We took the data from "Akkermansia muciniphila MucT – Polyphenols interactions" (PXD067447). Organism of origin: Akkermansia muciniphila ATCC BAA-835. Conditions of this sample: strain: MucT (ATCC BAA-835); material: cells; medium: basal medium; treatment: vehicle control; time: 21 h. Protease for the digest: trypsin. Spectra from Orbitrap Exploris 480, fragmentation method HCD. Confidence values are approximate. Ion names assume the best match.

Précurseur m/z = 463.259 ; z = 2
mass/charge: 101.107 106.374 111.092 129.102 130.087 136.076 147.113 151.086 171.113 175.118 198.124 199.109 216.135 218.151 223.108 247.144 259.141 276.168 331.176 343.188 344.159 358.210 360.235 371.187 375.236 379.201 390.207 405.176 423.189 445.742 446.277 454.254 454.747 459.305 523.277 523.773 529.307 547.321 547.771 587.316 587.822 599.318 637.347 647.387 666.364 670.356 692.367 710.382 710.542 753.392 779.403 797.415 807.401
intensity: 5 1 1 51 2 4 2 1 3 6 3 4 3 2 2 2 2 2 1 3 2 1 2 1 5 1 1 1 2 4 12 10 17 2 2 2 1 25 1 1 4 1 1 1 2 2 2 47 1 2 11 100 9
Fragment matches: 175.118 (y1); 276.168 (y2); 375.236 (y3); 446.277 (y4); 547.321 (y5); 710.382 (y6); 797.415 (y7); 216.135 (b2); 379.201 (b3); 259.141 (y2-NH3); 358.210 (y3-NH3); 529.307 (y5-H2O); 692.367 (y6-H2O); 779.403 (y7-H2O); 390.207 (y7-H2O^2); 198.124 (b2-H2O); 199.109 (b2-NH3); 101.107 (a1); 454.254 (precursor-H2O^2); 454.747 (precursor-NH3^2); 171.113 (int AV); 423.189 (int SYTA); 136.076 (immonium Y)
Match: KSYTAVTR
P(correct): 99%
Other contenders: -
Mods: none
Molecular formula: C40H68N12O13
Monoisotopic mass: 924.5029 Da
Protein: Uncharacterized protein (Amuc_1599, B2ULN2)
Residues: 315-322
Organism: Akkermansia muciniphila
Order not fixed by the main ion series: none